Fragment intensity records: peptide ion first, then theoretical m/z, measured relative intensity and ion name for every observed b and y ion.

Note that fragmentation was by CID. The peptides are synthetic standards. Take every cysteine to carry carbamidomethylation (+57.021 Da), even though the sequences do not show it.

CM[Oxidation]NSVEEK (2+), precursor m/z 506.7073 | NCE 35
147.113 18 y1
276.155 82 y2
308.073 31 b2
353.174 8 y6++
405.198 52 y3
422.116 27 b3
591.298 55 y5
608.217 12 b5
705.341 100 y6
737.259 45 b6
852.377 6 y7
866.302 18 b7

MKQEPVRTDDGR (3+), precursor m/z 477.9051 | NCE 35
174.087 1 y3++
175.119 1 y1
232.140 31 y2
259.126 1 b4++
260.143 11 b2
282.125 1 y5++
307.652 1 b5++
347.167 7 y3
357.186 1 b6++
360.175 1 y6++
388.201 6 b3
409.709 1 y7++
458.236 26 y8++
462.194 4 y4
485.761 1 b8++
517.244 3 b4
522.757 23 y9++
543.274 5 b9++
563.242 1 y5
586.786 100 y10++
600.788 47 b10++
614.297 1 b5
629.298 1 b11++
650.834 36 y11++
713.365 1 b6
719.343 1 y6
818.411 1 y7
869.466 1 b7
915.464 1 y8

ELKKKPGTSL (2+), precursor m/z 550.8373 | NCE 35
219.134 3 y2
314.213 1 b5++
371.229 3 b3
391.250 4 b7++
429.774 72 y8++
441.774 7 b8++
474.256 54 y5
485.290 30 b9++
486.316 100 y9++
499.324 6 b4
602.351 46 y6
627.419 8 b5
724.472 2 b6
730.446 51 y7
858.541 8 y8
882.541 1 b8
969.573 2 b9

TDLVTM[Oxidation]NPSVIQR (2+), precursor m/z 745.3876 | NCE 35
217.082 1 b2
303.178 17 y2
330.166 22 b3
350.211 2 y6++
407.233 1 y7++
416.262 76 y3
429.234 16 b4
480.750 3 y8++
515.330 19 y4
530.282 8 b5
531.274 14 y9++
580.808 15 y10++
602.362 10 y5
637.350 24 y11++
677.317 18 b6
694.864 3 y12++
699.415 87 y6
791.360 38 b7
813.458 57 y7
888.413 4 b8
960.493 29 y8
975.445 7 b9
1061.541 100 y9
1074.514 46 b10
1160.609 13 y10
1187.598 22 b11
1273.693 1 y11
1315.656 19 b12

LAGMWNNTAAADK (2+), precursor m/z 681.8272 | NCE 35
242.150 12 b3
262.140 11 y2
333.177 14 y3
373.190 8 b4
404.214 18 y4
475.251 12 y5
495.736 20 y9++
559.270 16 b5
561.256 5 y10++
576.299 13 y6
589.767 16 y11++
625.285 12 y12++
673.313 27 b6
690.342 17 y7
787.356 6 b7
804.385 66 y8
888.403 2 b8
959.440 4 b9
990.464 100 y9
1030.477 5 b10
1101.515 6 b11
1121.504 6 y10
1178.526 30 y11
1216.542 6 b12
1249.563 2 y12

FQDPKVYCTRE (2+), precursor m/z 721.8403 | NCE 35
276.134 7 b2
304.162 1 y2
358.192 1 b6++
391.161 24 b3
405.209 2 y3
414.189 1 y6++
478.237 4 y7++
488.214 1 b4
519.739 1 b8++
526.763 100 y8++
565.240 8 y4
570.263 1 b9++
584.277 4 y9++
616.309 1 b5
648.306 10 y10++
648.314 10 b10++
715.377 2 b6
728.303 25 y5
827.372 28 y6
878.441 3 b7
955.467 3 y7
1038.471 1 b8
1052.519 80 y8
1139.519 1 b9
1167.546 14 y9
1295.605 1 y10
1295.620 1 b10

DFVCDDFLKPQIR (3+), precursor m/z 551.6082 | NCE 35
175.119 1 y1
257.161 1 y4++
263.103 12 b2
288.203 1 y2
321.208 1 y5++
362.171 5 b3
377.750 1 y6++
416.262 1 y3
508.798 2 y8++
513.314 4 y4
522.202 1 b4
566.311 5 y9++
570.755 1 b9++
619.282 1 b10++
637.229 1 b5
641.409 1 y5
646.327 70 y10++
683.311 1 b11++
695.861 100 y11++
739.853 1 b12++
752.256 1 b6
754.493 1 y6
769.395 1 y12++
899.324 1 b7
901.562 1 y7
1012.408 1 b8
1016.589 1 y8
1131.616 1 y9
1140.503 1 b9

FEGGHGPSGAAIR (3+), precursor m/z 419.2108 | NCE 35
144.605 1 y2++
175.119 3 y1
180.124 1 y3++
215.642 1 y4++
264.614 6 b5++
277.118 100 b2
287.669 1 y6++
288.203 5 y2
293.124 1 b6++
334.140 2 b3
336.195 8 y7++
341.651 2 b7++
359.240 11 y3
364.706 13 y8++
385.167 4 b8++
413.678 27 b9++
430.277 3 y4
433.236 18 y9++
449.196 5 b10++
461.746 4 y10++
484.715 1 b11++
487.299 9 y5
528.220 12 b5
541.257 1 b12++
554.778 61 y12++
574.331 6 y6
585.242 5 b6
671.383 10 y7
728.405 10 y8
769.326 1 b8
826.348 1 b9
897.385 1 b10
968.422 1 b11

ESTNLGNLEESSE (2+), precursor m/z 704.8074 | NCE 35
217.082 2 b2
235.092 8 y2
318.130 2 b3
322.124 12 y3
432.173 9 b4
451.167 25 y4
545.257 62 b5
580.210 61 y5
602.278 17 b6
693.294 73 y6
716.321 10 b7
807.337 16 y7
829.405 40 b8
864.358 100 y8
958.448 34 b9
977.442 30 y9
1087.490 28 b10
1091.485 6 y10
1174.522 22 b11
1192.533 2 y11
1261.554 15 b12
1279.565 2 y12